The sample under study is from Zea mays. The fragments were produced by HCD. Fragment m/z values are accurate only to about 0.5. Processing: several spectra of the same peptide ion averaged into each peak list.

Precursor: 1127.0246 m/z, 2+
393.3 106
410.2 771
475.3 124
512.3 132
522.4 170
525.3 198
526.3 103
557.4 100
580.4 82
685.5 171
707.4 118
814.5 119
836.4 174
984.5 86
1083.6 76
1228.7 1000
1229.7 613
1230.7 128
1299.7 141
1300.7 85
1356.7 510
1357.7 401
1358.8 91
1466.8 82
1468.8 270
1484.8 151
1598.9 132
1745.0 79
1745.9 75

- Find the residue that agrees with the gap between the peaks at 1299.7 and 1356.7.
  The interval measures 57.0 and matches glycine (G), residue mass 57.0.

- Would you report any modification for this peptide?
  No modifications to list.

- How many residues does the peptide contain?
  Residues: 19.

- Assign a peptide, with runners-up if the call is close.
  MYDVFIQGAPSTEEYEFVK - 0.99

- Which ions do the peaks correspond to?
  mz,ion
393.3,y3
522.4,y4
685.5,y5
814.5,y6
1228.7,y10
1299.7,y11
1356.7,y12
1484.8,y13
1745.0,y15
410.2,b3
557.4,y9-H2O 2+
1466.8,y13-H2O
1229.7,y10 isotope
1300.7,y11 isotope
1357.7,y12 isotope
1745.9,y15 isotope